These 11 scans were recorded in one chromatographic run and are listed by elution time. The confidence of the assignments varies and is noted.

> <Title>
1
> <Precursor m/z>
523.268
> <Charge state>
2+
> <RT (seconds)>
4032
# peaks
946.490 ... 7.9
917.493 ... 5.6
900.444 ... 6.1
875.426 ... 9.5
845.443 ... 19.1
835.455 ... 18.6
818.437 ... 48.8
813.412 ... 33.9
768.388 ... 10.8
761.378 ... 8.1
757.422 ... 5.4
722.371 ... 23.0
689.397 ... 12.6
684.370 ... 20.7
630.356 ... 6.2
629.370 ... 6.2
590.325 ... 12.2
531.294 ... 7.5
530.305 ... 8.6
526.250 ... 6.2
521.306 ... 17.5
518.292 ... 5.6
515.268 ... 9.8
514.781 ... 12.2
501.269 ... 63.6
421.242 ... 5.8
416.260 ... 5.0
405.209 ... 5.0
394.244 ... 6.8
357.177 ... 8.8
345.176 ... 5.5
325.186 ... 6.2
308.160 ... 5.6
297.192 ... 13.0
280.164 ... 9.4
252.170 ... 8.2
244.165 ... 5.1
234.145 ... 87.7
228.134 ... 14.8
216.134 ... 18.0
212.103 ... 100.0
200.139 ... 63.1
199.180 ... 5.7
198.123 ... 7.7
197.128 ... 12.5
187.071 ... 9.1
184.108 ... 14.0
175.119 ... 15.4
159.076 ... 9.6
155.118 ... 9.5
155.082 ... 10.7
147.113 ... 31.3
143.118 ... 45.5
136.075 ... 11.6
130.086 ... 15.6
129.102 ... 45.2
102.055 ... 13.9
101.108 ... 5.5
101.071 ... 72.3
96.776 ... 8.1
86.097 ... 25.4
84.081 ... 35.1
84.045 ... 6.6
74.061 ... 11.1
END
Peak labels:
m/z 101.071: imm(Q)
m/z 501.269: y4-NH3
m/z 143.118: a1
m/z 86.097: imm(L/I)
m/z 175.119: y1
m/z 102.055: imm(E)
m/z 74.061: imm(T)
m/z 875.426: y7
m/z 761.378: y6
m/z 84.045: imm(E-H2O)
m/z 518.292: y4
m/z 405.209: y3
Proposed peptide: [+57.0215]-LNDQLTER - 70%

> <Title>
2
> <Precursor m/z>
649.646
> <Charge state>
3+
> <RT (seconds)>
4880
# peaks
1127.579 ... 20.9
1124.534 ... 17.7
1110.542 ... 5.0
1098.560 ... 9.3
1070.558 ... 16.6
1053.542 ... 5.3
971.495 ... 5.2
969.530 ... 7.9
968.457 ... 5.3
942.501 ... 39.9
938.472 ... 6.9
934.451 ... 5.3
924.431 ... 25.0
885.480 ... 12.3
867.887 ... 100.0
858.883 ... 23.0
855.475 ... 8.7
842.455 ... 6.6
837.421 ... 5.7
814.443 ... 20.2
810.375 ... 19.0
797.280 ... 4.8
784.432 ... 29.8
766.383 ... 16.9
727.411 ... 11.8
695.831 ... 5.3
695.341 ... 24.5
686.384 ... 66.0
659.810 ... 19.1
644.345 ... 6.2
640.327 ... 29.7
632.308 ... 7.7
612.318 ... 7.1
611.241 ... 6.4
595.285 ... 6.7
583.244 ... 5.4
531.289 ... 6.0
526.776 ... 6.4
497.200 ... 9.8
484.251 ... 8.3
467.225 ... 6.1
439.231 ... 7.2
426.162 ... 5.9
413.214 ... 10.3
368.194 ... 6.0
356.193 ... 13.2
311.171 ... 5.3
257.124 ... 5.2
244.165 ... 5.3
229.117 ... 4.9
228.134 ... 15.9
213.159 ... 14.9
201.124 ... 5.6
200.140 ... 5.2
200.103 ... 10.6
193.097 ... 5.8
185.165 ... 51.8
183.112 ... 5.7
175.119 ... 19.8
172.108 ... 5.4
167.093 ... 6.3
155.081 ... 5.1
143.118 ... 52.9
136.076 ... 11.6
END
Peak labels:
m/z 867.887: y16++
m/z 185.165: a2
m/z 924.431: y17++
m/z 695.341: y6
m/z 858.883: y16-H2O++
m/z 175.119: y1
m/z 659.810: y12++
m/z 810.375: y15++
m/z 1124.534: y11
m/z 766.383: y7
m/z 213.159: b2
m/z 200.103: internal AAG
m/z 938.472: y9
m/z 837.421: y8
Proposed peptide: VIDTEAH[+57.0215]GETAAGSQTFR - 70%

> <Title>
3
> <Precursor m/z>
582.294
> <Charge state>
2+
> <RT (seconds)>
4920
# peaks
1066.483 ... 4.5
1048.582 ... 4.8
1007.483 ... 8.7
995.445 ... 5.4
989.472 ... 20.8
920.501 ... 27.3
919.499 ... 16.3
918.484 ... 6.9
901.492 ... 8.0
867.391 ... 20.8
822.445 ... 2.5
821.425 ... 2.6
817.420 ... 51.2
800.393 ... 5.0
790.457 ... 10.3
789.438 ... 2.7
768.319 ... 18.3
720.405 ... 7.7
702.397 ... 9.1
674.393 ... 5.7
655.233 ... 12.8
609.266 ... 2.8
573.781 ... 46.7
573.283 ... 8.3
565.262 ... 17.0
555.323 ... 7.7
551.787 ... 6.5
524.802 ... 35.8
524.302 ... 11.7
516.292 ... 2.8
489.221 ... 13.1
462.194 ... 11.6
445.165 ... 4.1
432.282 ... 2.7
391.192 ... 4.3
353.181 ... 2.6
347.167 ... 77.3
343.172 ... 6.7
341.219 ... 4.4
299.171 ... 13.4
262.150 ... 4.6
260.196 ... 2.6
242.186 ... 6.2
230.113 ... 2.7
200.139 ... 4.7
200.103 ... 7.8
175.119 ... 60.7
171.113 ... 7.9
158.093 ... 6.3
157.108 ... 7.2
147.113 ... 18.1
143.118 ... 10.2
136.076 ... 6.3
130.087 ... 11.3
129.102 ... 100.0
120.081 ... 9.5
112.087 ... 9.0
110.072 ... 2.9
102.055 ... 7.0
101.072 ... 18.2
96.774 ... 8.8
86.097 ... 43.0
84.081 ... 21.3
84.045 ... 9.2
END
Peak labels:
m/z 347.167: y3
m/z 175.119: y1
m/z 817.420: b7
m/z 573.781: precursor-NH3++
m/z 86.097: imm(L/I)
m/z 989.472: b9
m/z 462.194: y4
m/z 120.081: imm(F)
m/z 84.045: imm(E-H2O)
m/z 702.397: b6
m/z 112.087: imm(R-NH3)
m/z 1007.483: y9
m/z 573.283: precursor-H2O++
m/z 555.323: b5
m/z 157.108: y1-H2O
m/z 102.055: imm(E)
m/z 343.172: b3
m/z 158.093: y1-NH3
m/z 674.393: a6
m/z 800.393: b7-NH3
m/z 445.165: y4-NH3
m/z 609.266: y5
m/z 821.425: y7
Proposed peptide: RGEIVFN[+0.9840]GDR - 99%
Order not fixed by the main ion series: G2-E3, I4-V5, G8-D9

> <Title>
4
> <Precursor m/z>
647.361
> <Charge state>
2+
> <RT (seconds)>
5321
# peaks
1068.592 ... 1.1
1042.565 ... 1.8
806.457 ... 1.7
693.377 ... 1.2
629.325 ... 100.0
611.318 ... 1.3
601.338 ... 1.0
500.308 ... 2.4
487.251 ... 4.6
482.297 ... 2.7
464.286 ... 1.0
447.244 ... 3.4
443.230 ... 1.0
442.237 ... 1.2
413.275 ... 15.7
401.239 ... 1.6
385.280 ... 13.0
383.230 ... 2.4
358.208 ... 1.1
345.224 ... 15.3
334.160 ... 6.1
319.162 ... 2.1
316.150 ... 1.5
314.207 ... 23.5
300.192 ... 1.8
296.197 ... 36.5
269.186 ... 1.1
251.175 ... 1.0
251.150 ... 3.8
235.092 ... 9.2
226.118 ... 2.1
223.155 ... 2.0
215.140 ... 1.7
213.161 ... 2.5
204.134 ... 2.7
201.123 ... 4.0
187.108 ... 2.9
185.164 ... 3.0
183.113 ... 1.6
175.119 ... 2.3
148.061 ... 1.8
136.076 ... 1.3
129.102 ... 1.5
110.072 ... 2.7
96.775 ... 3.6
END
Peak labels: -
Proposed peptide: unknown

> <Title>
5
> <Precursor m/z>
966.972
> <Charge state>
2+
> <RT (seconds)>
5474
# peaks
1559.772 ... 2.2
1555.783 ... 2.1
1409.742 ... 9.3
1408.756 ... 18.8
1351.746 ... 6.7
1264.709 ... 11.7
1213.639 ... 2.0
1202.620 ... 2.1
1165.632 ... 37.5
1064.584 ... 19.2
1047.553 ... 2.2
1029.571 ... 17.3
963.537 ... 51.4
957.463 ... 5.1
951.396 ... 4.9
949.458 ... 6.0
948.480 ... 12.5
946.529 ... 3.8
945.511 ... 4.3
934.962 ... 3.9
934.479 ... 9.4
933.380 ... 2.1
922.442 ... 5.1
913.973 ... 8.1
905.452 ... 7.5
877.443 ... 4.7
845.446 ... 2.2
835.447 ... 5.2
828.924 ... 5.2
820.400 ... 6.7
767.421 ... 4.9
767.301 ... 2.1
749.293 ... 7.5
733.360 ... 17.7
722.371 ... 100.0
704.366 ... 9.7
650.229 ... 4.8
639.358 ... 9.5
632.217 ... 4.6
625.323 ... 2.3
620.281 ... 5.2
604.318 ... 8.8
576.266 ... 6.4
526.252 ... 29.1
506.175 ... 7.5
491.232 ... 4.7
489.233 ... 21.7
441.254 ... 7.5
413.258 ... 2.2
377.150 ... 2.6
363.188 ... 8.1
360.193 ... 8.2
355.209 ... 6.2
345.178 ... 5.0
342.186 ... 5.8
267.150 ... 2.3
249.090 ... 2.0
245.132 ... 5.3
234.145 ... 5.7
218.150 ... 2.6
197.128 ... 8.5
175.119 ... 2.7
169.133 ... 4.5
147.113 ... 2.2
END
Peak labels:
m/z 963.537: y9
m/z 1165.632: y11
m/z 1064.584: y10
m/z 1408.756: y14
m/z 1264.709: y12
m/z 639.358: y6
m/z 506.175: b5-H2O
m/z 749.293: b8-H2O
m/z 1351.746: y13
m/z 355.209: y3
m/z 828.924: y16++
m/z 957.463: precursor-H2O++
m/z 345.178: internal GSVT
m/z 767.421: y7
m/z 951.396: b10-H2O
m/z 650.229: b7-H2O
m/z 377.150: b4
m/z 218.150: y2
m/z 147.113: y1
m/z 1047.553: y10-NH3
m/z 767.301: b8
m/z 1555.783: y15
Proposed peptide: GSMTM[+15.9949]GSVTTPVQGNLHAK via the M+1 peak - 99%
Order not fixed by the main ion series: G1-M3, P11-V12, G14-L16

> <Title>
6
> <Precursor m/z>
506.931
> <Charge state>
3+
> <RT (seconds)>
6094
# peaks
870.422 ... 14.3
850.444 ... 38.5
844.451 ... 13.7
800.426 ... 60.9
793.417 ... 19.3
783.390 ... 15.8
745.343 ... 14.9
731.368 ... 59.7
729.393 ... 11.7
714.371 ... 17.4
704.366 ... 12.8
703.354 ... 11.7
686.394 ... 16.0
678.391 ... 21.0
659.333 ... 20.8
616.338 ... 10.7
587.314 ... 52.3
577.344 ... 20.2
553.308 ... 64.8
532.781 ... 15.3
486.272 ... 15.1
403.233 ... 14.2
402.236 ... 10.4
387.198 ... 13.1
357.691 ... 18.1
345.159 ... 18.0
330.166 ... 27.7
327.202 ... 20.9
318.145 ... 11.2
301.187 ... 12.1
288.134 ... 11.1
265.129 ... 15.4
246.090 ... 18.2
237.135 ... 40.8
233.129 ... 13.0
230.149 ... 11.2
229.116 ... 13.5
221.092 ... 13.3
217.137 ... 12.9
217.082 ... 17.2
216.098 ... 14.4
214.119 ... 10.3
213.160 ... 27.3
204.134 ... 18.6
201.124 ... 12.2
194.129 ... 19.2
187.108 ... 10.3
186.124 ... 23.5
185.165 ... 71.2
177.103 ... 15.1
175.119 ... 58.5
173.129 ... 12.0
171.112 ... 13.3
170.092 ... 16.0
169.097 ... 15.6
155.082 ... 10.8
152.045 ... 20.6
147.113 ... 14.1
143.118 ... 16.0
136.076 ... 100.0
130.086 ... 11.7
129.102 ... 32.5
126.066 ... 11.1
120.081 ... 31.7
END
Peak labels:
m/z 129.102: y1-H2O
m/z 120.081: imm(F)
m/z 186.124: y2-H2O
m/z 204.134: y2
m/z 143.118: a2
m/z 147.113: y1
m/z 171.112: b2
m/z 301.187: y3
m/z 729.393: y6
m/z 130.086: y1-NH3
m/z 703.354: y12++
m/z 187.108: y2-NH3
Proposed peptide: LGTFEELK[+57.0215]ENPGK - 25%; alternatively LGTFEELKE[+57.0215]NPGK - 15%

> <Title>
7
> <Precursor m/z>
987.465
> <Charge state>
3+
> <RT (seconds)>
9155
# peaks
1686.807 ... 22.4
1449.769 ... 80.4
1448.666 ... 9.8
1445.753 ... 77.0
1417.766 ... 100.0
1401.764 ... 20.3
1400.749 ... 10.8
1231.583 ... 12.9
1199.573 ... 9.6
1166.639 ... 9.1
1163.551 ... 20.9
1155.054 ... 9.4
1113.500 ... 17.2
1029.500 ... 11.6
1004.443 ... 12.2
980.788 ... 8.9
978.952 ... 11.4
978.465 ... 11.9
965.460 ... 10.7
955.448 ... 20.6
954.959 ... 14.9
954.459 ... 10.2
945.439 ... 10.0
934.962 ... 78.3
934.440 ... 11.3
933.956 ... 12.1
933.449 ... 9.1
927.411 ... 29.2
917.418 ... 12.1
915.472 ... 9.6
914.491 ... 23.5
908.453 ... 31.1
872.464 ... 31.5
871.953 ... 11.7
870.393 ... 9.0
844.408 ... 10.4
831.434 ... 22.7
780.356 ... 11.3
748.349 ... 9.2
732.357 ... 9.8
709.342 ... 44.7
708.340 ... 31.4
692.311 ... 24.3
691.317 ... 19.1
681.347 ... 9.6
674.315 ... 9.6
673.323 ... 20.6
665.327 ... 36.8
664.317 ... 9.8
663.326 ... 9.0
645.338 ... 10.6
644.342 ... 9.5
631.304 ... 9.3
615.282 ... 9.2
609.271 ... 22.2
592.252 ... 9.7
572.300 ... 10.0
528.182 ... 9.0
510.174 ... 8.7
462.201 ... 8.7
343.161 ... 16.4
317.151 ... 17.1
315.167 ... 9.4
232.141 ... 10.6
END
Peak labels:
m/z 665.327: y6
m/z 1163.551: y20++
m/z 673.323: b12-H2O++
m/z 1004.443: y9
m/z 917.418: y8
m/z 780.356: y7
m/z 965.460: precursor-CH4SO+++
m/z 1448.666: y13
m/z 615.282: b6-H2O
m/z 980.788: precursor-H2O+++
Proposed peptide: EALM[+15.9949]TAPNHPWVFETTLSHDPGSNYK via the M+2 peak - 60%

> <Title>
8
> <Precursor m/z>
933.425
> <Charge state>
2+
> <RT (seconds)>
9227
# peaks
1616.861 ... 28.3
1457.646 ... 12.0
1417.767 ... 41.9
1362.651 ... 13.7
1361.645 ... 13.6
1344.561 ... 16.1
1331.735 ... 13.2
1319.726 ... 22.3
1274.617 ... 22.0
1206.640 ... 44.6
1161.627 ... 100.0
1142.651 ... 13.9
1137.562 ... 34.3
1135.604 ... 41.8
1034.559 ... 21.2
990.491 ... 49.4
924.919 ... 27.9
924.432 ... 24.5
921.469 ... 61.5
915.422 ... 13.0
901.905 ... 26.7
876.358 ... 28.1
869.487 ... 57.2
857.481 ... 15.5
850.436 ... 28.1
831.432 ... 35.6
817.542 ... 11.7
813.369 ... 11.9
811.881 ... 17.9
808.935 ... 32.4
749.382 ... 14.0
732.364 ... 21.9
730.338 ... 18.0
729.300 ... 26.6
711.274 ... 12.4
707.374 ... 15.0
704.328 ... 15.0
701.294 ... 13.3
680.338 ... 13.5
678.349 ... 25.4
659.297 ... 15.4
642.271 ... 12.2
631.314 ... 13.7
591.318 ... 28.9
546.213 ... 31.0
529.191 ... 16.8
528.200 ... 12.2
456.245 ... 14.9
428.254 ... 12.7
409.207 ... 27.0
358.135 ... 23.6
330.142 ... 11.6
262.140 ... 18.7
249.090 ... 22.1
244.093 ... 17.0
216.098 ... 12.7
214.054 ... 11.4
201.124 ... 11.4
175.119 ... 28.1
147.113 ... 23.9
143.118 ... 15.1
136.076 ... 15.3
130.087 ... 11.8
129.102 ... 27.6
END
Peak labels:
m/z 990.491: y9
m/z 1137.562: y10
m/z 876.358: b7
m/z 924.919: precursor-NH3++
m/z 129.102: y1-H2O
m/z 409.207: y3
m/z 729.300: b6
m/z 924.432: precursor-H2O++
m/z 147.113: y1
m/z 358.135: b3
m/z 1274.617: y11
m/z 262.140: y2
m/z 811.881: y14++
m/z 244.093: b2
m/z 1344.561: b12
m/z 707.374: y6
m/z 1362.651: y12 isotope
m/z 1361.645: y12
m/z 216.098: a2
m/z 1457.646: b13
m/z 130.087: y1-NH3
m/z 330.142: a3
Proposed peptide: [+57.0215]-GENFSHFGPEANLFDK - 40%; alternatively GE[+57.0215]NFSHFGPEANLFDK - 25%

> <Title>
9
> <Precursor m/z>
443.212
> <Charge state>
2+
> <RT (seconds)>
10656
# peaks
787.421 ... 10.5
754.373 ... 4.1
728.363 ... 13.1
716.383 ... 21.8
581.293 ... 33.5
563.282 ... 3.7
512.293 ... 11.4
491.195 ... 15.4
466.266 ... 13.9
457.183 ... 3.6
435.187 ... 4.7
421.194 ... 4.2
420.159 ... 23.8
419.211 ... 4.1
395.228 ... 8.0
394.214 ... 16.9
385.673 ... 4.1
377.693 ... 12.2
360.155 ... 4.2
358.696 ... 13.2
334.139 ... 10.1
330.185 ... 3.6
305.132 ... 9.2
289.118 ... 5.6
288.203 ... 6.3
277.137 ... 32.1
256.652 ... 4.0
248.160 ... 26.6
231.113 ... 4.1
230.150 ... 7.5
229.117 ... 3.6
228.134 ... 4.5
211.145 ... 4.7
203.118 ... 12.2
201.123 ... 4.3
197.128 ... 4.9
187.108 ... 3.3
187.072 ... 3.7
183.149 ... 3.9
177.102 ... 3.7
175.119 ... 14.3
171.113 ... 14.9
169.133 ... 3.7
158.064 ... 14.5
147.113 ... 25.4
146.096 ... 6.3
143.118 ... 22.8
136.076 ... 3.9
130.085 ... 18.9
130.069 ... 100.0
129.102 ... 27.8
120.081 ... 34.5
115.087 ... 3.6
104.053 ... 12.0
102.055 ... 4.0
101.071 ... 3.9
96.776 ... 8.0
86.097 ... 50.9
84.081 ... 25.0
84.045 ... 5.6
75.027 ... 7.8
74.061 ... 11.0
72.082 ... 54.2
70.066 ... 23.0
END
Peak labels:
m/z 130.069: a1
m/z 120.081: imm(F)
m/z 581.293: y5
m/z 277.137: a2
m/z 129.102: y1-H2O
m/z 248.160: y2
m/z 147.113: y1
m/z 84.081: imm(K-NH3)
m/z 420.159: b3
m/z 130.085: y1-NH3
m/z 491.195: b4
m/z 158.064: b1
m/z 466.266: y4
m/z 728.363: y6
m/z 104.053: imm(M)
m/z 74.061: imm(T)
m/z 334.139: internal FDA
m/z 305.132: b2
m/z 395.228: y3
m/z 230.150: y2-H2O
m/z 435.187: internal DAFT
m/z 187.072: internal DA
m/z 563.282: y5-H2O
Proposed peptide: [+26.0157]-MFDAFTK - 90%
Order not fixed by the main ion series: none

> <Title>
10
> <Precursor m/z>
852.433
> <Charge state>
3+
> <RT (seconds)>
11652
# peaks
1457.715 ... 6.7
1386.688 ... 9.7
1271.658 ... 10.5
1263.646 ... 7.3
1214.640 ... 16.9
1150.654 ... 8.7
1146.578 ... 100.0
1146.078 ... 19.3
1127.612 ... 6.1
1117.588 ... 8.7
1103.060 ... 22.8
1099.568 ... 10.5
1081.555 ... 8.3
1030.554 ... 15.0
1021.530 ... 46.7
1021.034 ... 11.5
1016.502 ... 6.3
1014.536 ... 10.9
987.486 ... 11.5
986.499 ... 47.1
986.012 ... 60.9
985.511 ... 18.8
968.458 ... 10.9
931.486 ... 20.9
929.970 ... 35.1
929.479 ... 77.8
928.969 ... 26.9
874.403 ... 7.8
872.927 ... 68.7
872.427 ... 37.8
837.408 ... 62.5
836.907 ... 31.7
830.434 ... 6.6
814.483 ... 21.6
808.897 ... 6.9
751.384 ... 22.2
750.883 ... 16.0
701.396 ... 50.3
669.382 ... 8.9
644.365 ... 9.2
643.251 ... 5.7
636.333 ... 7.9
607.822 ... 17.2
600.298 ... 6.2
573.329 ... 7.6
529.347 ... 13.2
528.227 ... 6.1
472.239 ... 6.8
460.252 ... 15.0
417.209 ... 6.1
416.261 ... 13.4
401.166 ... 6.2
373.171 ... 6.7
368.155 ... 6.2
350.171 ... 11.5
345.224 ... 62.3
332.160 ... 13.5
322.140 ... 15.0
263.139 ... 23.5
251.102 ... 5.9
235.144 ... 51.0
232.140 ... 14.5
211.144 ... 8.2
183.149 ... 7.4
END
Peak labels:
m/z 1146.578: y21++
m/z 929.479: y17++
m/z 872.927: y16++
m/z 837.408: y15++
m/z 345.224: y3
m/z 986.012: y18++
m/z 235.144: a2
m/z 1021.530: y19++
m/z 263.139: b2
m/z 1103.060: y20++
m/z 751.384: y13++
m/z 985.511: y8-H2O
m/z 332.160: b3-H2O
m/z 350.171: b3
m/z 808.897: y14++
Proposed peptide: YVSYALLAGDASVLQDRC[+57.0215]LNGLR via the M+1 peak - 90%
Order not fixed by the main ion series: Y1-V2, A11-N20, G21-R23

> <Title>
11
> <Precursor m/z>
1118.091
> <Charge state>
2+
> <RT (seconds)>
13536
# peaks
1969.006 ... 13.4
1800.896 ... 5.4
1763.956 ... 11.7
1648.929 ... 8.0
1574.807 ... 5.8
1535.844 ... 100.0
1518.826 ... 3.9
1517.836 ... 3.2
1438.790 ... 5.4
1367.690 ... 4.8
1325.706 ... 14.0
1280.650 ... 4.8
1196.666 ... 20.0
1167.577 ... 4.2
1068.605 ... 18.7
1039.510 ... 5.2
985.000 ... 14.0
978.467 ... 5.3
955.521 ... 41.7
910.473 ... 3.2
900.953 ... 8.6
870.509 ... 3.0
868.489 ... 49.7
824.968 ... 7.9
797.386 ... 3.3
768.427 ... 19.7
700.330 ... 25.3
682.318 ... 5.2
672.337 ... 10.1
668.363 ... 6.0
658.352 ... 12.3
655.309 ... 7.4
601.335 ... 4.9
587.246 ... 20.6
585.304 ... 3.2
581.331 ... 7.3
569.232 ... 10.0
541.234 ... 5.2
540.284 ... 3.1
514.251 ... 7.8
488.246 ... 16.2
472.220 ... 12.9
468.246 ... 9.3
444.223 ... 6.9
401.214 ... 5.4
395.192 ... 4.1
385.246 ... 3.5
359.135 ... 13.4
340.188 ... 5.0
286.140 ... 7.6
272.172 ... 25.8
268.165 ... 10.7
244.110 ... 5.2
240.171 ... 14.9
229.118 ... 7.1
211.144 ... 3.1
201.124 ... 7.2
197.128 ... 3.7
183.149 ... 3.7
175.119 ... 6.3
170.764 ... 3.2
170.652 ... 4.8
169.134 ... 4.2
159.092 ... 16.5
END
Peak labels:
m/z 1535.844: y14
m/z 868.489: y8
m/z 955.521: y9
m/z 272.172: y2
m/z 700.330: b6
m/z 587.246: b5
m/z 1196.666: y11
m/z 768.427: y14++
m/z 1068.605: y10
m/z 159.092: imm(W)
m/z 488.246: y4
m/z 1325.706: y12
m/z 359.135: internal GWD
m/z 472.220: b4
m/z 658.352: y6
m/z 1763.956: y16
m/z 268.165: internal PLG
m/z 672.337: a6
m/z 569.232: b5-H2O
m/z 468.246: internal PLEQ
m/z 1648.929: y15
m/z 824.968: y15++
m/z 286.140: b3
m/z 581.331: internal PLEQL
m/z 201.124: a2
m/z 229.118: b2
m/z 444.223: a4
m/z 175.119: y1
m/z 668.363: internal PLEQLS
m/z 401.214: y3
m/z 1438.790: y13
m/z 244.110: internal GW
m/z 682.318: b6-H2O
m/z 1039.510: b9
m/z 340.188: internal PLE
m/z 601.335: y5
m/z 1280.650: b11
m/z 1367.690: b12
m/z 1167.577: b10
m/z 1518.826: y14-NH3
m/z 183.149: internal LP-CO
m/z 797.386: b7
m/z 910.473: b8
m/z 1517.836: y14-H2O
m/z 211.144: internal LP
Proposed peptide: DLGWDLPLEQLSPLGLSEPR - 99%
Order not fixed by the main ion series: D1-L2, P13-L14

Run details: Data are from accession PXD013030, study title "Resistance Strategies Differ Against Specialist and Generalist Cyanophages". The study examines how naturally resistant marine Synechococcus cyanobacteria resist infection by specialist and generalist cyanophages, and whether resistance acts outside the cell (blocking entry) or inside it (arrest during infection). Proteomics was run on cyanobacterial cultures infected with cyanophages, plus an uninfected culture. The sample: organism: Synechococcus; treatment: cyanophage infection. Digestion was done with trypsin. These are HCD spectra acquired on Q Exactive.